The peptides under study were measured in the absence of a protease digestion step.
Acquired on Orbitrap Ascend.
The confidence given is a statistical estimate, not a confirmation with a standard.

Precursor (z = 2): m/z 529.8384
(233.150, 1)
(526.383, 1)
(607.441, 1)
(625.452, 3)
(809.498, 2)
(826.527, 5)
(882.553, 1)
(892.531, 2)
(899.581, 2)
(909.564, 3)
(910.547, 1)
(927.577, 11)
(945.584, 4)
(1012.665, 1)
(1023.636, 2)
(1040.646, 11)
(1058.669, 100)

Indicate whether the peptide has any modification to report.
Negative.

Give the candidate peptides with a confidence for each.
RKIKVSNTL 0.99

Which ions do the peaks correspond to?
233.150 -> y2; 526.383 -> b4; 607.441 -> b5-18; 625.452 -> b5; 809.498 -> b7-17; 826.527 -> b7; 899.581 -> a8; 909.564 -> b8-18; 910.547 -> b8-17; 927.577 -> b8; 1058.669 -> parent

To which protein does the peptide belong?
V-type proton ATPase subunit E 1 (ATP6V1E1, P36543), residues 188 to 196.

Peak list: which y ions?
y2.

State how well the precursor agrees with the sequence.
Computed m/z 529.8377, giving +1.4 ppm error.

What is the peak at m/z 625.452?
At m/z 625.452: b5, corresponding to the first 5 residues (RKIKV), charge 1+.